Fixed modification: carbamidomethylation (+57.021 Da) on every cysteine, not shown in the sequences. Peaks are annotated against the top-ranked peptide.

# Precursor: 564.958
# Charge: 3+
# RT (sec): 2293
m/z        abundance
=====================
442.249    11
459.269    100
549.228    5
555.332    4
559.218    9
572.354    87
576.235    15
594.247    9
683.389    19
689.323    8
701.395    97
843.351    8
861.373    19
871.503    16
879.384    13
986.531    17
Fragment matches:
459.269	y4
572.354	y5 +I
701.395	y6 +E
871.503	y8 +GL
986.531	y9 +D
879.384	b9
555.332	y5-17
683.389	y6-18
689.323	b7-18
861.373	b9-18
Potential peptides:
- TGTNGYLDGLEIGQVR - highly likely
Chemical formula: C72H117N21O26; Calculated mass: 1691.8479 Da; Explained intensity: 87%; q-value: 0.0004; Protein's organism: Arabidopsis thaliana; Measured neutral mass: 1691.852 Da

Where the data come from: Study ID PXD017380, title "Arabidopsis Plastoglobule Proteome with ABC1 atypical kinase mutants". Species of origin: Arabidopsis thaliana. Sample conditions: strain: Col-0; time: 2.5 weeks growth; medium: soil, 16 hour photoperiod. Protease: trypsin. What were the spectra measured on? Q Exactive.